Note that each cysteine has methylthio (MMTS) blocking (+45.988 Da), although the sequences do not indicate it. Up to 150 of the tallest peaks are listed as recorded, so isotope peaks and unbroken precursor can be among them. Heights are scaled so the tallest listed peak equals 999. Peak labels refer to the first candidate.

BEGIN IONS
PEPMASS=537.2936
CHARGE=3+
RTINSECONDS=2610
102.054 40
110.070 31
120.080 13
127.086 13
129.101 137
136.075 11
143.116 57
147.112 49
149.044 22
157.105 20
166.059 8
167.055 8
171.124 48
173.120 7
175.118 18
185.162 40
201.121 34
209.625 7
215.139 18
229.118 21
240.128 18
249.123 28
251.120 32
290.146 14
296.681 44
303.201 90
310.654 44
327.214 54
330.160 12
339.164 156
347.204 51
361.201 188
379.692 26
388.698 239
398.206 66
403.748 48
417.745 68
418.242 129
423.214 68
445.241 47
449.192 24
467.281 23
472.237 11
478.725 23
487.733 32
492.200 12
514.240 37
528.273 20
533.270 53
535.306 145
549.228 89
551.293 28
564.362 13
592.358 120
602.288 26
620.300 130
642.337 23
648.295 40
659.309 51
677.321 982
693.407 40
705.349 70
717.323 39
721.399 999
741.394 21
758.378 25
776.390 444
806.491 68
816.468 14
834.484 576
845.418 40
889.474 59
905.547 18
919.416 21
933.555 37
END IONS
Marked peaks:
- y1, 147.112
- y3, 418.242
- y3++, 209.625
- y4, 533.270
- y5, 620.300
- y5++, 310.654
- y6, 677.321
- y6++, 339.164
- y7, 776.390
- y7++, 388.698
- y8, 889.474
- y8++, 445.241
- y12++, 642.337
- b3, 327.214
- b6, 592.358
- b6++, 296.681
- b7, 721.399
- b7++, 361.201
- b8, 834.484
- b8++, 417.745
- b9, 933.555
- b9++, 467.281
- y1-H2O, 129.101
- y5-H2O, 602.288
- y6-H2O, 659.309
- y6-H2O++, 330.160
- y7-H2O, 758.378
- y7-H2O++, 379.692
- b8-H2O, 816.468
- a2, 143.116
- a6, 564.362
- a7, 693.407
- a8, 806.491
- imm. E, 102.054
Best candidate: AVRPPAEIVGSDDRK (99%)
Modifications: none
Formula: C68H116N22O23
Precursor error: +0.4 ppm
Species: Heligmosomoides polygyrus
Specificity: one end was not made by the enzyme
Order not shown by the fragments: A1-R3, P4-A6, D13-R14

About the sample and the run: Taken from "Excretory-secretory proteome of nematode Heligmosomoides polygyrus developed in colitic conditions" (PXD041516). The sample originates from Heligmosomoides polygyrus bakeri. Sample conditions: material: excretory-secretory products; time: L4 stage (6 days post infection). Proteins were cut into peptides with trypsin. Acquisition was done on LTQ Orbitrap Elite.